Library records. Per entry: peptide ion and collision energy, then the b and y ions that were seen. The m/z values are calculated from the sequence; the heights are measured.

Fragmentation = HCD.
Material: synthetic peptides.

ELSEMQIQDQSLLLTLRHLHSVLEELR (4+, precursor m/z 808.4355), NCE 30
peak 175.119 I=0.211 = y1
peak 243.134 I=0.526 = b2
peak 288.203 I=0.526 = y2
peak 330.166 I=0.105 = b3
peak 417.246 I=0.053 = y3
peak 459.209 I=0.158 = b4
peak 491.769 I=0.105 = y8++
peak 659.372 I=0.079 = y5
peak 677.069 I=0.053 = y17+++
peak 719.755 I=0.079 = y18+++
peak 751.434 I=0.184 = y12++
peak 758.097 I=0.368 = y19+++
peak 758.441 I=0.737 = y6
peak 800.783 I=0.921 = y20+++
peak 801.957 I=0.500 = y13++
peak 838.478 I=1.000 = y21+++
peak 845.473 I=0.342 = y7
peak 858.499 I=0.737 = y14++
peak 881.164 I=0.342 = y22+++
peak 915.041 I=0.710 = y15++
peak 924.844 I=0.579 = y23+++
peak 971.583 I=0.395 = y16++
peak 982.532 I=0.263 = y8
peak 996.869 I=0.263 = y25+++
peak 1015.099 I=0.579 = y17++
peak 1079.129 I=0.368 = y18++
peak 1136.642 I=0.842 = y19++
peak 1200.672 I=0.895 = y20++
peak 1257.214 I=0.421 = y21++
peak 1321.243 I=0.079 = y22++

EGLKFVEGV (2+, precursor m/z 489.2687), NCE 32
peak 118.086 I=0.700 = y1
peak 175.108 I=1.000 = y2
peak 187.071 I=0.120 = b2
peak 300.155 I=0.030 = b3
peak 304.150 I=0.060 = y3
peak 428.250 I=0.050 = b4
peak 550.287 I=0.020 = y5
peak 575.319 I=0.110 = b5
peak 674.387 I=0.130 = b6
peak 678.382 I=0.090 = y6
peak 791.466 I=0.020 = y7
peak 803.430 I=0.050 = b7
peak 848.488 I=0.020 = y8
peak 860.451 I=0.060 = b8

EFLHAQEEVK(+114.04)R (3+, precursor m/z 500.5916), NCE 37
peak 175.119 I=0.760 = y1
peak 277.118 I=0.090 = b2
peak 417.257 I=0.970 = y2
peak 516.325 I=1.000 = y3
peak 527.261 I=0.130 = b4
peak 555.786 I=0.130 = y8++
peak 645.368 I=0.600 = y4
peak 726.357 I=0.070 = b6
peak 774.410 I=0.400 = y5
peak 902.469 I=0.270 = y6
peak 973.506 I=0.460 = y7

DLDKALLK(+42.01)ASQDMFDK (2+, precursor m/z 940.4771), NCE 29
peak 147.113 I=0.270 = y1
peak 229.118 I=0.090 = b2
peak 262.140 I=0.320 = y2
peak 344.145 I=0.080 = b3
peak 409.208 I=0.340 = y3
peak 472.240 I=0.270 = b4
peak 540.249 I=0.290 = y4
peak 543.277 I=0.670 = b5
peak 655.276 I=0.210 = y5
peak 656.361 I=0.600 = b6
peak 768.908 I=0.330 = y13++
peak 769.445 I=0.430 = b7
peak 783.334 I=0.140 = y6
peak 826.422 I=0.210 = y14++
peak 870.366 I=0.630 = y7
peak 882.964 I=0.180 = y15++
peak 939.551 I=0.390 = b8
peak 941.403 I=0.920 = y8
peak 1010.588 I=0.190 = b9
peak 1111.509 I=1.000 = y9
peak 1224.593 I=0.700 = y10
peak 1337.677 I=0.740 = y11
peak 1340.706 I=0.060 = b12
peak 1408.714 I=0.670 = y12
peak 1471.746 I=0.070 = b13

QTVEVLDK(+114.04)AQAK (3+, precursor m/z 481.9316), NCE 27
peak 147.113 I=0.170 = y1
peak 218.150 I=0.260 = y2
peak 230.114 I=0.090 = b2
peak 329.182 I=0.120 = b3
peak 330.195 I=0.180 = y5++
peak 346.208 I=0.190 = y3
peak 387.709 I=0.350 = y6++
peak 417.246 I=0.690 = y4
peak 444.251 I=0.650 = y7++
peak 458.225 I=0.150 = b4
peak 493.785 I=0.280 = y8++
peak 514.275 I=0.020 = b8++
peak 549.793 I=0.140 = b9++
peak 557.293 I=0.200 = b5
peak 558.306 I=0.210 = y9++
peak 607.841 I=0.120 = y10++
peak 649.341 I=0.010 = b11++
peak 658.364 I=0.030 = y11++
peak 659.383 I=0.340 = y5
peak 774.410 I=1.000 = y6
peak 785.404 I=0.040 = b7
peak 887.495 I=0.430 = y7
peak 986.563 I=0.110 = y8
peak 1098.579 I=0.010 = b9
peak 1115.605 I=0.040 = y9

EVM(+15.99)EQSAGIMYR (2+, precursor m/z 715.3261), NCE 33
peak 175.119 I=0.470 = y1
peak 229.118 I=0.550 = b2
peak 338.182 I=0.290 = y2
peak 376.154 I=0.170 = b3
peak 469.223 I=0.550 = y3
peak 582.307 I=0.100 = y4
peak 639.328 I=0.630 = y5
peak 710.365 I=0.460 = y6
peak 797.397 I=1.000 = y7
peak 925.456 I=0.530 = y8
peak 1054.499 I=0.530 = y9
peak 1201.534 I=0.150 = y10

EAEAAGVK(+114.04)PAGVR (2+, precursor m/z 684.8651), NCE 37
peak 175.119 I=0.160 = y1
peak 201.087 I=0.470 = b2
peak 330.130 I=0.150 = b3
peak 371.222 I=0.080 = y6++
peak 499.299 I=0.860 = y5
peak 741.437 I=0.530 = y6
peak 840.505 I=0.180 = y7
peak 897.526 I=1.000 = y8
peak 968.564 I=0.740 = y9
peak 1039.601 I=0.430 = y10
peak 1168.643 I=0.150 = y11

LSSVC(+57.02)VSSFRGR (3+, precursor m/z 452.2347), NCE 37
peak 175.119 I=0.320 = y1
peak 201.123 I=0.280 = b2
peak 232.140 I=0.160 = y2
peak 268.159 I=0.030 = y4++
peak 311.675 I=0.050 = y5++
peak 355.191 I=0.200 = y6++
peak 404.725 I=0.220 = y7++
peak 484.740 I=1.000 = y8++
peak 534.274 I=0.330 = y9++
peak 577.790 I=0.780 = y10++
peak 621.306 I=0.920 = y11++
peak 709.374 I=0.290 = y6
peak 808.442 I=0.120 = y7
peak 968.473 I=0.160 = y8

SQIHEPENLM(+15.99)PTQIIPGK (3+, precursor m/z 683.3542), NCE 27
peak 147.113 I=0.050 = y1
peak 204.134 I=0.080 = y2
peak 216.098 I=0.080 = b2
peak 301.187 I=0.940 = y3
peak 414.271 I=0.070 = y4
peak 427.261 I=0.260 = y8++
peak 466.241 I=0.050 = b4
peak 468.215 I=0.230 = b8++
peak 500.778 I=0.090 = y9++
peak 524.757 I=0.400 = b9++
peak 527.355 I=0.040 = y5
peak 595.283 I=0.180 = b5
peak 598.274 I=0.160 = b10++
peak 646.801 I=0.050 = b11++
peak 655.414 I=0.040 = y6
peak 697.324 I=0.030 = b12++
peak 756.461 I=0.020 = y7
peak 761.354 I=0.050 = b13++
peak 817.896 I=0.140 = b14++
peak 821.379 I=0.070 = b7
peak 853.514 I=1.000 = y8
peak 860.440 I=0.030 = y15++
peak 874.438 I=0.060 = b15++
peak 935.422 I=0.390 = b8
peak 1000.550 I=0.090 = y9
peak 1048.506 I=0.250 = b9
peak 1195.541 I=0.250 = b10

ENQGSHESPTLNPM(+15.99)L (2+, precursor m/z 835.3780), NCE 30
peak 244.093 I=0.100 = b2
peak 279.137 I=0.110 = y2
peak 376.190 I=1.000 = y3
peak 490.233 I=0.100 = y4
peak 534.223 I=0.020 = b10++
peak 647.787 I=0.040 = b12++
peak 653.264 I=0.050 = b6
peak 696.313 I=0.040 = b13++
peak 782.306 I=0.080 = b7
peak 801.417 I=0.020 = y7
peak 869.338 I=0.140 = b8
peak 1067.439 I=0.050 = b10
peak 1180.523 I=0.100 = b11
peak 1294.566 I=0.370 = b12